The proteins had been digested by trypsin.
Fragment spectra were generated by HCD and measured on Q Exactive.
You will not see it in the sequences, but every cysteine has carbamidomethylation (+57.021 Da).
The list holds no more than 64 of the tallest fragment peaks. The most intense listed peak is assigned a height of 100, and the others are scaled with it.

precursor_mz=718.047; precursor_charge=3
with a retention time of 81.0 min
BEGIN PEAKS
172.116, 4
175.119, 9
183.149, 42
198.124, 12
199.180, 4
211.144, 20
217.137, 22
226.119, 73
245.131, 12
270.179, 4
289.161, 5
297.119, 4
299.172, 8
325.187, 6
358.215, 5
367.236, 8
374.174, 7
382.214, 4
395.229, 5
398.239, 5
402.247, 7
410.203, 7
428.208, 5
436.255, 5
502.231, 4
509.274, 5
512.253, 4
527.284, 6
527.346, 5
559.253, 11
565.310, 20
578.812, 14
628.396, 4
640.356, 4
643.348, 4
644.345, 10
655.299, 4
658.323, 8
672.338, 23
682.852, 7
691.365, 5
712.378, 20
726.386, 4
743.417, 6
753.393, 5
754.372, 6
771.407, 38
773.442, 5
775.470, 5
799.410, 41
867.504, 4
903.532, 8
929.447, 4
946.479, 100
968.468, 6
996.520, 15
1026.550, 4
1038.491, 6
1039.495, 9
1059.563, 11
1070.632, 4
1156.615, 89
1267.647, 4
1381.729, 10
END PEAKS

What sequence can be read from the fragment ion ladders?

A neutral mass of 2151.119 Da follows from the precursor at m/z 718.047 with charge 3+.

y fragments, read from the C-terminus, starting with one water and one proton (19.018):
y1 175.119: +156.101 = R
y2 289.161: +114.042 = N
y3 402.247: +113.086 = L/I
y4 565.310: +163.063 = Y
y5 712.378: +147.068 = F
y6 799.410: +87.032 = S
y7 946.479: +147.069 = F
y8 1059.563: +113.084 = L/I
y9 1156.615: +97.052 = P
y11 1381.729: +225.114 = a gap, perhaps P + Q
Subtracting the last y ion from MH+: 770.40 = residues not identified by this step

b fragments, read from the N-terminus, starting with one proton (1.007):
b2 245.131: +244.124 = a gap, perhaps F + P, or L/I + M
b3 374.174: +129.043 = E
b4 502.231: +128.057 = Q
b5 559.253: +57.022 = G
b6 672.338: +113.085 = L/I
b7 771.407: +99.069 = V
b9 996.520: +225.113 = a gap, perhaps P + Q

Result: [244.124]EQGLV[225.113]PLFSFYLNR, incomplete where a mass is shown. Each L may be isoleucine.

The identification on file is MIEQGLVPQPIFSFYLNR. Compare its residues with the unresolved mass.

MI weighs 244.125, for the gap of 244.124.
PQ weighs 225.111, for the gap of 225.113.
Total: 2151.119 Da calculated, 2151.119 Da from the precursor.

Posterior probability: 99%
Fragment ions:
| m/z | ion |
|---|---|
| 175.119 | y1+ |
| 289.161 | y2+ |
| 402.247 | y3+ |
| 565.310 | y4+ |
| 712.378 | y5+ |
| 799.410 | y6+ |
| 946.479 | y7+ |
| 1059.563 | y8+ |
| 1156.615 | y9+ |
| 578.812 | y9++ |
| 1381.729 | y11+ |
| 691.365 | y11++ |
| 245.131 | b2+ |
| 374.174 | b3+ |
| 502.231 | b4+ |
| 559.253 | b5+ |
| 672.338 | b6+ |
| 771.407 | b7+ |
| 996.520 | b9+ |
| 929.447 | y7-NH3+ |
| 1267.647 | y10-NH3+ |
| 682.852 | y11-NH3++ |
| 753.393 | b7-H2O+ |
| 217.137 | a2+ |
| 644.345 | a6+ |
| 743.417 | a7+ |
| 183.149 | internal PI-CO |
| 198.124 | internal PQ-CO |
| 211.144 | internal PI |
| 226.119 | internal PQ |
| 270.179 | internal GLV |
| 299.172 | internal QGL |
| 325.187 | internal VPQ |
| 358.215 | internal PIF |
| 367.236 | internal GLVP |
| 398.239 | internal QGLV |
| 436.255 | internal PQPI |